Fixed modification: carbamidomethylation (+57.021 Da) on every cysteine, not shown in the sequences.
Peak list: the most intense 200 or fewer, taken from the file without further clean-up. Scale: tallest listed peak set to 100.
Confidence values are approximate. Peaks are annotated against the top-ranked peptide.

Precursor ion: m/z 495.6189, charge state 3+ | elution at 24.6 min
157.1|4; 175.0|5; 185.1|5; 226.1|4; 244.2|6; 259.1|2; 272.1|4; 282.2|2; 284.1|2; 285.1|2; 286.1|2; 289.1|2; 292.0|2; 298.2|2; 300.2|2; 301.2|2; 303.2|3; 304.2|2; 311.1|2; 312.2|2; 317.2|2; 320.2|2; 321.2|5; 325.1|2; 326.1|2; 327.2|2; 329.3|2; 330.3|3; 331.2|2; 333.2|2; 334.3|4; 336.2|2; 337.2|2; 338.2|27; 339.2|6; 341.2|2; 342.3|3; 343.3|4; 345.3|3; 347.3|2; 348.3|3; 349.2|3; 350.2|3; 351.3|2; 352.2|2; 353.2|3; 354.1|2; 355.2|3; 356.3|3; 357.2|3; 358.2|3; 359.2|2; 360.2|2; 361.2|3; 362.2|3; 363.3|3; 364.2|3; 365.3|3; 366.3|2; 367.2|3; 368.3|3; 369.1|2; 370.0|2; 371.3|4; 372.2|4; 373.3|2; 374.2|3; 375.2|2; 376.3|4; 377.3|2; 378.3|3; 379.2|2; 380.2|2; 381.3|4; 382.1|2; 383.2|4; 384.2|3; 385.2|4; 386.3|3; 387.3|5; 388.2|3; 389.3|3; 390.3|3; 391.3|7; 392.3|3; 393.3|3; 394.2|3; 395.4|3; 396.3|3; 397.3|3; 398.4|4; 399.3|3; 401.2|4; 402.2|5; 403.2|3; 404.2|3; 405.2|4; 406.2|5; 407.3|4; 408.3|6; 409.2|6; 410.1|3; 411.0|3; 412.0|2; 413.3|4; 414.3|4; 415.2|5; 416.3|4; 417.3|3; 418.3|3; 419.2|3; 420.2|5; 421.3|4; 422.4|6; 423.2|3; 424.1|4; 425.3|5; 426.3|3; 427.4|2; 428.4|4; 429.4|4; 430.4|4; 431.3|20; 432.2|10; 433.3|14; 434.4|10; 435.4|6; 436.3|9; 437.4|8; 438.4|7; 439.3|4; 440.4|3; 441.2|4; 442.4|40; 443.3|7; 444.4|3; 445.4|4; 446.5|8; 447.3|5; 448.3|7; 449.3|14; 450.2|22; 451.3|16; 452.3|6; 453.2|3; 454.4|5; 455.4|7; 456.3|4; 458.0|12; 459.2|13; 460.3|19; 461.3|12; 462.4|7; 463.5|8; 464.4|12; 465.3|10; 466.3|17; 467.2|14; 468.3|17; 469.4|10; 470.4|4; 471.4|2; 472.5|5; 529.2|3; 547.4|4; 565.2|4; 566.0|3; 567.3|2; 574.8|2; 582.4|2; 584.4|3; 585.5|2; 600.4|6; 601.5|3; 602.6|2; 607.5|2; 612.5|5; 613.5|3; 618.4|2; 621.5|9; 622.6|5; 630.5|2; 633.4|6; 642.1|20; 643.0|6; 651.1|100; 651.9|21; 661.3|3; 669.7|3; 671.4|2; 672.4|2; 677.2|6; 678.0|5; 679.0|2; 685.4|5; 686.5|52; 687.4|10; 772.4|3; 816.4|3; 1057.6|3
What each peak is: 244.2 y2; 600.4 y5; 671.4 y6; 772.4 y7; 651.1 y12++; 686.5 y13++; 458.0 y13+++; 185.1 b2; 356.3 b4; 621.5 b12++; 468.3 y4-NH3; 642.1 y12-H2O++; 338.2 b4-H2O; 466.3 b5-H2O; 601.5 y5 13C
Best hit: LAGNKTQTADKIPK, probability 95%
Theoretical neutral mass: 1483.8358 Da
Share of listed intensity explained: 25%
From protein: Flagellar attachment zone protein 1 conserved domain-containing protein (TCDM_05004, V5AZQ0)
Location: 171-184
Organism: Trypanosoma cruzi
Stretches of unproven order: G3-N4, K5-Q7, D10-I12, P13-K14

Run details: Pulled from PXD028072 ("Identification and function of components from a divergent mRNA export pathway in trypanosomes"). The biological source of the sample is Trypanosoma cruzi Dm28c. Recorded for this sample: strain: Dm28c; genotype: wild type. Digest: trypsin. MS/MS acquired on LTQ Orbitrap XL ETD. Low-resolution MS/MS; allow 0.5 m/z on fragment masses.